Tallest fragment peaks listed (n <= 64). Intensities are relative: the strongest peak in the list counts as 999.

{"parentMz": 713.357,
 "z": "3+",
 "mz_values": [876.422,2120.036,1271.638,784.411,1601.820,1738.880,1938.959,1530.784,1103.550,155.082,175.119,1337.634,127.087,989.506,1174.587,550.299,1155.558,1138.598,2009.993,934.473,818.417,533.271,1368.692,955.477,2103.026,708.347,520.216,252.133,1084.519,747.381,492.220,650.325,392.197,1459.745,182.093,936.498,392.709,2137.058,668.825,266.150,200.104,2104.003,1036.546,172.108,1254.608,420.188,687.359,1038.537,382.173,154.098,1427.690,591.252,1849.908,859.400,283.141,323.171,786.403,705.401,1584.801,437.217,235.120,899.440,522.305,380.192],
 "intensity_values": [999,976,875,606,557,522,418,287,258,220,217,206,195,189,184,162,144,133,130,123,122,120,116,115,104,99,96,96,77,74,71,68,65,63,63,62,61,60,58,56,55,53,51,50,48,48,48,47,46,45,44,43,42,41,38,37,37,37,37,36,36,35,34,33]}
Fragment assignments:
y6 784.411
y13 1601.820
y14 1738.880
y16 1938.959
y12 1530.784
y1 175.119
b12-NH3 1337.634
y4 550.299
y17 2009.993
y15++ 934.473
y4-NH3 533.271
b5-NH3 520.216
y11 1459.745
b2-H2O 182.093
y6++ 392.709
b12-H2O++ 668.825
b2 200.104
a2 172.108
y5 687.359
b4-H2O 382.173
b6-NH3 591.252
y15-H2O 1849.908
y13-NH3 1584.801
int. PH 235.120
y7 899.440
Rank 1: QAAEHAAQYLRDPHFLDR
Chance of being right: 0.98
Mods: none; Calculated monoisotopic mass: 2137.0453 Da; Matched intensity: 41%; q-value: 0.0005; Neutral mass: 2137.049 Da; Residues the ladder does not order: Q8-R11, F15-D17

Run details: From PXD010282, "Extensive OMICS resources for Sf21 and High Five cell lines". Species in the dataset: Spodoptera frugiperda and Trichoplusia ni. Experimental condition: strain: High Five; material: cells; extract: tryptic peptides, high pH reversed-phase prefractionated; method: MaxQuant Andromeda peak list, HCD FTMS. Enzyme used for proteolysis: trypsin. These are deconvoluted peaks, so an ion of higher charge, the precursor included, can appear at its 1+ m/z.